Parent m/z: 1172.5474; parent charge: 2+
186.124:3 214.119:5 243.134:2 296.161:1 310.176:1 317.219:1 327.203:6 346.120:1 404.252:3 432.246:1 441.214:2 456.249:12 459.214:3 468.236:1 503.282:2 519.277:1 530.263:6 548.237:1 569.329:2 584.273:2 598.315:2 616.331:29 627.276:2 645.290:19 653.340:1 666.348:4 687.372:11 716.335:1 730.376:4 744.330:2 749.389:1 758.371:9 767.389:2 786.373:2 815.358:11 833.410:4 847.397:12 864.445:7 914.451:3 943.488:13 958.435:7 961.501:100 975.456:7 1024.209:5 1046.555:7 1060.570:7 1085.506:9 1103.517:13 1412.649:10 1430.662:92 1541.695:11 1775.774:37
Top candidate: NVLEIGC[+57.0215]QPTEQQC[+57.0215]APDGLSK, 0.99
Mods: carbamidomethylation on C7 and carbamidomethylation on C14; Monoisotopic mass: 2343.0835 Da; Matched intensity: 56%; Backbone bonds with an ion: 12 of 20; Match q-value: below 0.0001; Protein match: SAG-related sequence SRS30D (TGRH88_078810, A0A7J6K4H1); Protein positions: 139-159; Order not fixed by the main ion series: N1-V2, G6-Q8, P9-E11, G18-K21
Fragment matches:
186.124 3 a(2)
214.119 5 b(2)
243.134 2 int(LE)
296.161 1 n/a
310.176 1 b(3)-NH3
317.219 1 n/a
327.203 6 b(3)
346.120 1 int(GC[+57.0215]Q)
404.252 3 y(4)
432.246 1 n/a
441.214 2 n/a
456.249 12 b(4)
459.214 3 n/a
468.236 1 n/a
503.282 2 n/a
519.277 1 y(5)
530.263 6 n/a
548.237 1 n/a
569.329 2 b(5)
584.273 2 n/a
598.315 2 y(6)-H2O
616.331 29 y(6)
627.276 2 n/a
645.290 19 n/a
653.340 1 n/a
666.348 4 n/a
687.372 11 y(7)
716.335 1 n/a
730.376 4 n/a
744.330 2 n/a
749.389 1 n/a
758.371 9 n/a
767.389 2 n/a
786.373 2 n/a
815.358 11 n/a
833.410 4 n/a
847.397 12 y(8)
864.445 7 n/a
914.451 3 b(8)
943.488 13 n/a
958.435 7 y(9)-NH3
961.501 100 n/a
975.456 7 y(9)
1024.209 5 n/a
1046.555 7 n/a
1060.570 7 n/a
1085.506 9 y(10)-H2O
1103.517 13 y(10)
1412.649 10 y(13)-H2O
1430.662 92 y(13)
1541.695 11 y(14)-NH3
1775.774 37 y(16)

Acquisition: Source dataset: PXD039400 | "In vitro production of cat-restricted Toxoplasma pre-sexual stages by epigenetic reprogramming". Organisms in this study: Homo sapiens and Toxoplasma gondii RH. The sample: strain: RH AP2XII-1 mAID / AP2XI-2 mAID; material: infected human foreskin fibroblast cells; genotype: AP2XII-1 and AP2XI-2 conditional double knockdown (auxin-inducible degron); treatment: indole-3-acetic acid (AP2 depletion); time: 48 h; medium: DMEM with 10% fetal bovine serum. Digested with trypsin. The mass spectrometer was Q Exactive HF.